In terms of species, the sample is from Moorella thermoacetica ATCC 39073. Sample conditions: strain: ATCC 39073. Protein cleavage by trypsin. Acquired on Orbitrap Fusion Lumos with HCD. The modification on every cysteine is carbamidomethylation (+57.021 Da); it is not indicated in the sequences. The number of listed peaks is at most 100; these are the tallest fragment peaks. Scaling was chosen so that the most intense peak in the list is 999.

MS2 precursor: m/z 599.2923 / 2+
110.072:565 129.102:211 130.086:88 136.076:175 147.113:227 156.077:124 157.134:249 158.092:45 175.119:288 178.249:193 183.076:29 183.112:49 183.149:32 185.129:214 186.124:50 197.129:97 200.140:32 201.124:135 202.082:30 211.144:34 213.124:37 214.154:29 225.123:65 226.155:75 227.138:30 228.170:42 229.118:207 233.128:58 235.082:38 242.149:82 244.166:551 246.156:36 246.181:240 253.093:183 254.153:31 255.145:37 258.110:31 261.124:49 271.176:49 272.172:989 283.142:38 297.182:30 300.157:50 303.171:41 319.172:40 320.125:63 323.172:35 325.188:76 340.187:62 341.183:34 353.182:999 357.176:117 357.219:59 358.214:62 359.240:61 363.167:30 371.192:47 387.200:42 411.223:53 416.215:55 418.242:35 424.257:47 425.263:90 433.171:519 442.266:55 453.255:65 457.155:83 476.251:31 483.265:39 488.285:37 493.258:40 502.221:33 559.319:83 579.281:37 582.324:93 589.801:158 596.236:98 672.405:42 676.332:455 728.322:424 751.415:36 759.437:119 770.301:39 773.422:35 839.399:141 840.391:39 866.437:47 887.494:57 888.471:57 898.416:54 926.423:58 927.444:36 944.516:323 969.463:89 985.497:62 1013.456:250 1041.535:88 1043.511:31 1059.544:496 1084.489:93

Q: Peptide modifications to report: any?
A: The answer is no.

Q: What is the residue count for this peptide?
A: The peptide is 11 residues long.

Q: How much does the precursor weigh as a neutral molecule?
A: Computed: 1196.570 Da. Method: (m/z − 1.00728) × 2.

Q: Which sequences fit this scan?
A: LASSYPYGDPK, probability 0.99

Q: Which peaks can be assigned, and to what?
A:
129.102  y1-18
130.086  y1-17
136.076  immonium Y
147.113  y1
157.134  a2
185.129  b2
226.155  y2-18
227.138  y2-17
244.166  y2
254.153  b3-18
341.183  b4-18
416.215  y4
433.171  internal-PYGD
579.281  y5
676.332  y6
839.399  b8
926.423  y8
1013.456  y9
1084.489  y10
Probably co-isolated: HDGQSLAEIAR (2+, m/z 598.80): y1 175.119, y2 246.156, b2 253.093, y3 359.240, y4 488.285, y5 559.319, y6 672.405, y7 759.437, y8 887.494, y9 944.516, y10 1059.544